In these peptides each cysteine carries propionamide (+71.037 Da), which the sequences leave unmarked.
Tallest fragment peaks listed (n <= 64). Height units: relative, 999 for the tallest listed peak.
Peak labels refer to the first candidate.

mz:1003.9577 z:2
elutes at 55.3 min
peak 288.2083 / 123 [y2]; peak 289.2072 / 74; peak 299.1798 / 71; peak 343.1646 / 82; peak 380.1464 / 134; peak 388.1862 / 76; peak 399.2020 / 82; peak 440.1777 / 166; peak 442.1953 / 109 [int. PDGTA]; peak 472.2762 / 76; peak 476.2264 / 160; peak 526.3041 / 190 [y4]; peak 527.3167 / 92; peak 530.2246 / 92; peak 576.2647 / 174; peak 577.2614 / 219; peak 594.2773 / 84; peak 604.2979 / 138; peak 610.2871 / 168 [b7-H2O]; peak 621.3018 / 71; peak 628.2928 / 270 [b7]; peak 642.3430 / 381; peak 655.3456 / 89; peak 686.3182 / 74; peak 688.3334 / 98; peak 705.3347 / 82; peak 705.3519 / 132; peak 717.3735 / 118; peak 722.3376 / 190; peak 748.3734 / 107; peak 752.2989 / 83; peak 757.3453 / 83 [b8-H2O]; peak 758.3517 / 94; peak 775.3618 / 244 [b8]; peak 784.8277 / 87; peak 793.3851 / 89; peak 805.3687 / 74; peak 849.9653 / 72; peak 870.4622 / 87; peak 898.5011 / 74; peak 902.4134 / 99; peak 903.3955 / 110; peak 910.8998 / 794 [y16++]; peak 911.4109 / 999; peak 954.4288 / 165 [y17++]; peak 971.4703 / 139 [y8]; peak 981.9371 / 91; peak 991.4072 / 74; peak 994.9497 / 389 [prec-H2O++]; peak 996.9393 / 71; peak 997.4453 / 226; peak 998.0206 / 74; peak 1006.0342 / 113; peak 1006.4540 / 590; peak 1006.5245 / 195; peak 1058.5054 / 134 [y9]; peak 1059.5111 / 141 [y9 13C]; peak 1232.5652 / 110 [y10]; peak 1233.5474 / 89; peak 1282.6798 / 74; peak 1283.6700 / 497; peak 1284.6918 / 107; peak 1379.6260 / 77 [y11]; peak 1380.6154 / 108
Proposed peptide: VSPDGTAFCSGSWDHTLR (90%)
Monoisotopic mass: 2005.8952 Da
Precursor mass error: +2.8 ppm
Backbone bonds with an ion: 8 of 17
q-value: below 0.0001
From protein: Guanine nucleotide-binding protein subunit beta-5 (GNB5, O14775)
Taxon: Homo sapiens
Neutral mass: 2005.901 Da

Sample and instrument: Sampled organism(s): Homo sapiens. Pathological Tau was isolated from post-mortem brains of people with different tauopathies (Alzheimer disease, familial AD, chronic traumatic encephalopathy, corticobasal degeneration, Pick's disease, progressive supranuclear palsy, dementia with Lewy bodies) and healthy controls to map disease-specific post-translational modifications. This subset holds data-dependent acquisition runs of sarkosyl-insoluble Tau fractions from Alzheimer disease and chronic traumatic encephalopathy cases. Sample details: material: cerebral cortex; clinical group: Alzheimer disease; extract: sarkosyl-insoluble fraction. Enzymatic digestion was performed using trypsin. The instrument used was timsTOF Pro.